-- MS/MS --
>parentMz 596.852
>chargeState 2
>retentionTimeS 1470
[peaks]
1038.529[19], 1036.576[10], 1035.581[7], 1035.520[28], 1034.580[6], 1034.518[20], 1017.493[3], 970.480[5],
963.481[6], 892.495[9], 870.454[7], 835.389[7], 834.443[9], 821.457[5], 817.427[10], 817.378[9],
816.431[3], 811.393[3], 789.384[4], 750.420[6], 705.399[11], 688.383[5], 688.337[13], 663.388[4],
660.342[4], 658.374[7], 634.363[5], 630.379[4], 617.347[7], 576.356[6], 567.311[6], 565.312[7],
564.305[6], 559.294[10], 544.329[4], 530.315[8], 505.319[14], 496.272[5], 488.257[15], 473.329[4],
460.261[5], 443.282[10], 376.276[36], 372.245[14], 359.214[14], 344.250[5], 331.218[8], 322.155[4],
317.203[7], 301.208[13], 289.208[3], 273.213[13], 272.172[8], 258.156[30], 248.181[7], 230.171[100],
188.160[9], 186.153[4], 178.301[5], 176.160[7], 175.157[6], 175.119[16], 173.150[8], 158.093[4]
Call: (tmt)-AAASSAEK(tmt) (prob. 99%)
Chemical formula: C45[13C]8H91N11[15N]2O17
Source protein: Tuberin (Tsc2, Q61037)
Location: 1487-1494
Organism: Mus musculus
Observed mass: 1191.689 Da
Residues the ladder does not order: none
Peak labels: 230.171: whole tag, 376.276: y1, 505.319: y2, 372.245: b2, 301.208: b1, 273.213: a1, 817.427: b7, 443.282: b3, 892.495: y7, 530.315: b4, 617.347: b5, 576.356: y3, 750.420: y5, 688.383: b6, 344.250: a2, 821.457: y6, 663.388: y4

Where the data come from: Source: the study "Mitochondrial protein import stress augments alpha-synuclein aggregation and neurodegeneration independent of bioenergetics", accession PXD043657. Sampled organism(s): Mus musculus. Conditions of this sample: material: spinal cord, Triton X-100 insoluble fraction; extract: 0.5% Triton X-100 insoluble fraction. Protein digestion was performed with trypsin. MS/MS acquired on Orbitrap Fusion Lumos.